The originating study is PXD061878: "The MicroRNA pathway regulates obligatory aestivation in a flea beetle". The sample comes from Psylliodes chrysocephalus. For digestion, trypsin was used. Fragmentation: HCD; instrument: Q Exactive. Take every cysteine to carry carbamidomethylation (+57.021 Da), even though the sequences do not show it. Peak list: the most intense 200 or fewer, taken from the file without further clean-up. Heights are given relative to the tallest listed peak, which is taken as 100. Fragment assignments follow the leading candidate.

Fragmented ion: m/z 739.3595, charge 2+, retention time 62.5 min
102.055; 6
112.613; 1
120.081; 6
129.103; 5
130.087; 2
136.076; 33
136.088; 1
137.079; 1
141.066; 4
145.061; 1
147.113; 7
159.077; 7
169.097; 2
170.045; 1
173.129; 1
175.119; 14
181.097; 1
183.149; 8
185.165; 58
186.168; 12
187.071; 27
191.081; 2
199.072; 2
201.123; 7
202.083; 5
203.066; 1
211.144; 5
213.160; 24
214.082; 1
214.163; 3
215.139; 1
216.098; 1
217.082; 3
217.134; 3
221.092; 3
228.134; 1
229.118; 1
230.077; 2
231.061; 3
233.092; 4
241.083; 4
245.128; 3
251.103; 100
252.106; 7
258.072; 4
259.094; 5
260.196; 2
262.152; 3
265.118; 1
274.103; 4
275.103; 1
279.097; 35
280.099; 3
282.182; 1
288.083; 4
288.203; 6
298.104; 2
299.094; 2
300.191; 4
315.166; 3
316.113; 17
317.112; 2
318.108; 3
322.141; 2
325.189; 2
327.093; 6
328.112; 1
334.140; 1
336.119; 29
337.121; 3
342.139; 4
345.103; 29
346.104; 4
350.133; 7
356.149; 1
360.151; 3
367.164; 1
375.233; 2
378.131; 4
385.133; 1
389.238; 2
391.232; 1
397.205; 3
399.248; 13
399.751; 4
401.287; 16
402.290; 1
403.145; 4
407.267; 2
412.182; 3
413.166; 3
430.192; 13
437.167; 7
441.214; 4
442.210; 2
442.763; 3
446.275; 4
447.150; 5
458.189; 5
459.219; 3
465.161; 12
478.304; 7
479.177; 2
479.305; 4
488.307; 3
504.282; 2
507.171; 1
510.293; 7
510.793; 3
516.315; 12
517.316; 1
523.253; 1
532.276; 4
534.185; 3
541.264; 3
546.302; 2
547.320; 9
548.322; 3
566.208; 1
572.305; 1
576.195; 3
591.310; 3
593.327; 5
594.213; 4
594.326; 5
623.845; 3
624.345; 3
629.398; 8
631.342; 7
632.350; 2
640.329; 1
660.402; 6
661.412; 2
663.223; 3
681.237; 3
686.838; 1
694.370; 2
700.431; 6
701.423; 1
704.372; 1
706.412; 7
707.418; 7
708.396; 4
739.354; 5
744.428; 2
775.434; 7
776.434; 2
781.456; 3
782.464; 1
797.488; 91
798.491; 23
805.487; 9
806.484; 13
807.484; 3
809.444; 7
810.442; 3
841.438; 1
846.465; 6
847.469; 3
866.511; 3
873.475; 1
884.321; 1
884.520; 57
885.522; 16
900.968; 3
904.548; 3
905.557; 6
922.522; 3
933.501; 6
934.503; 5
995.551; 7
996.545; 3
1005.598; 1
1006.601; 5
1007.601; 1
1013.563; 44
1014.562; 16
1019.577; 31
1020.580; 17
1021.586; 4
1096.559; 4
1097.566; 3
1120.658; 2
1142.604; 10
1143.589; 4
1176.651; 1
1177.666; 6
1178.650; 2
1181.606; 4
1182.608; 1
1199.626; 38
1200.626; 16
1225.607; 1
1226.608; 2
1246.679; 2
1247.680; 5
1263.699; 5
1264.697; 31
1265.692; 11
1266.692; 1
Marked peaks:
175.119: y1+ +R
288.203: y2+ +L
401.287: y3+ +I
516.315: y4+ +D
629.398: y5+ +L
700.431: y6+ +A
797.488: y7+ +P
399.248: y7++
884.520: y8+ +S
442.763: y8++
1013.563: y9+ +E
1142.604: y10+ +E
1199.626: y11+ +G
279.097: b2+ +DY
336.119: b3+ +G
465.161: b4+ +E
681.237: b6+ +ES
866.511: y8-H2O+
995.551: y9-H2O+
1181.606: y11-H2O+
591.310: y11-H2O++
318.108: b3-H2O+
447.150: b4-H2O+
576.195: b5-H2O+
663.223: b6-H2O+
251.103: a2+
437.167: a4+
159.077: internal-GE-CO
169.097: internal-PA
187.071: internal-GE
199.072: internal-ES-H2O
201.123: internal-LD-CO
217.082: internal-ES
221.092: internal-YG
229.118: internal-LD
241.083: internal-EE-H2O
259.094: internal-EE
282.182: internal-PAL
298.104: internal-GEE-H2O
316.113: internal-GEE
350.133: internal-YGE
397.205: internal-PALD
403.145: internal-GEES
479.177: internal-YGEE
510.293: internal-PALDI
102.055: E immonium
136.076: Y immonium
137.079: Y immonium iso1
252.106: a2+ iso1
280.099: b2+ iso1
337.121: b3+ iso1
399.751: y7++ iso1
402.290: y3+ iso1
517.316: y4+ iso1
798.491: y7+ iso1
885.522: y8+ iso1
1014.562: y9+ iso1
1182.608: y11-H2O+ iso1
1200.626: y11+ iso1
Candidates, best first:
  DYGEESPALDILR: 0.99
Modifications: none; Chemical formula: C64H100N16O24; Monoisotopic mass: 1476.7096 Da; Precursor error: -3.5 ppm; Intensity explained: 54%; Bond coverage: 11 of 12; From protein: 40S ribosomal protein S12 (PSYICH_LOCUS11156, A0A9P0D6X1); Protein positions: 122-134; Order not shown by the fragments: D1-Y2
Likely co-fragmented peptide: VISGNTVVIDAFIK (2+), giving y1+ 147.113, b2+ 213.160, y2+ 260.196, b3+ 300.191, y3+ 407.267, y4+ 478.304, b6+ 572.305, y5+ 593.327, y6+ 706.412, y7+ 805.487, y8+ 904.548, y9+ 1005.598, y12+ 1263.699